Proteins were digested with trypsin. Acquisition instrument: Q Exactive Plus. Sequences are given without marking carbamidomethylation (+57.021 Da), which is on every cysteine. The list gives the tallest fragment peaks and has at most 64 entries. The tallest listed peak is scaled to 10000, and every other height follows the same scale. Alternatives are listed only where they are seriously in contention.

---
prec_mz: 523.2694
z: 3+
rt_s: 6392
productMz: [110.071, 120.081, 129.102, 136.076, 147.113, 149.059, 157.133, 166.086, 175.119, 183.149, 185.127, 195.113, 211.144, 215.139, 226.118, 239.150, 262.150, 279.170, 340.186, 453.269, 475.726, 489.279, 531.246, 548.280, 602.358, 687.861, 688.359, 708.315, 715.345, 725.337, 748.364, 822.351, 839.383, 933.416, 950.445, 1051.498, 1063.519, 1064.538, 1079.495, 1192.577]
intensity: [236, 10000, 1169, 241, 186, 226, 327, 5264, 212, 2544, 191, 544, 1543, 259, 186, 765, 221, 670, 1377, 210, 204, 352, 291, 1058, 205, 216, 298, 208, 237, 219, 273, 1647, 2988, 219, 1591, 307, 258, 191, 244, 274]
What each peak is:
120.081	b(2)-NH3++
166.086	y(1)
183.149	internal PL-CO
822.351	b(6)
950.445	b(7)
211.144	internal PL
340.186	internal PLE
548.280	b(4)
239.150	b(2)-NH3
279.170	y(2)
531.246	b(4)-NH3
136.076	Y immonium
933.416	b(7)-NH3
453.269	internal PLEL
708.315	b(5)
475.726	b(7)++
Interpretation: VRYECNKPLELF
Probability correct: 0.99
Modified residues: only the fixed ones
Chemical formula: C71H110N18O20S
Monoisotopic mass: 1566.7864 Da
Share of listed intensity explained: 74%
Bonds covered: 6 of 11
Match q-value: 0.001
Measured neutral mass: 1566.786 Da
Termini: one end was not made by the enzyme